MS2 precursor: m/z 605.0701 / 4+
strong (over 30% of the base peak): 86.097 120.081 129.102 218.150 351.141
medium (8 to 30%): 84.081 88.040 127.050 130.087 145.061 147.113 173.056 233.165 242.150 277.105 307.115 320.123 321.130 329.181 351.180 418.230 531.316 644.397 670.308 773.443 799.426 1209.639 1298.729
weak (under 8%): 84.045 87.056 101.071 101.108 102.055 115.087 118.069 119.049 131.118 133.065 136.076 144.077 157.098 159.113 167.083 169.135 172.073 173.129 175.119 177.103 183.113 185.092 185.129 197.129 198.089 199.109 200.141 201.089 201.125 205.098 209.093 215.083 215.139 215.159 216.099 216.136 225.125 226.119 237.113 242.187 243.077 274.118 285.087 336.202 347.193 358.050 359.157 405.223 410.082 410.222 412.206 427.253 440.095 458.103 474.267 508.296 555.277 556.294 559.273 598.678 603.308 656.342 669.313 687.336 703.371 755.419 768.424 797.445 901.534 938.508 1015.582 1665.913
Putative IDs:
1. NGFIQSLKDDPS[Formyl]VSKEILAEAK - 0.10
2. NGFIQSLKDDPSVS[Formyl]KEILAEAK - 0.10
3. NGFIQS[Formyl]LKDDPSVSKEILAEAK - 0.10
Annotation (best match): 147.11 = y1, 218.15 = y2, 347.19 = y3, 418.23 = y4, 531.32 = y5, 644.40 = y6, 773.44 = y7, 901.53 = y8, 172.07 = b2, 129.10 = y1-H2O, 130.09 = y1-NH3, 200.14 = y2-H2O, 201.13 = y2-NH3, 329.18 = y3-H2O, 87.06 = a1, 144.08 = a2, 359.16 = internal KDD, 427.25 = internal EILA, 84.05 = imm. E-H2O, 84.08 = imm. K-NH3, 86.10 = imm. L/I, 88.04 = imm. D, 101.07 = imm. Q, 101.11 = imm. K, 102.06 = imm. E, 120.08 = imm. F

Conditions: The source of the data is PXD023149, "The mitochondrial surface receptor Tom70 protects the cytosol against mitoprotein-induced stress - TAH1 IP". Origin (species): Saccharomyces cerevisiae. Conditions of this sample: material: cell lysate; extract: GFP-Trap immunoprecipitate. Protease for the digest: trypsin. Analysis was carried out on Q Exactive HF. Fragment m/z values are singly charged equivalents where a charge could be assigned, and as recorded otherwise.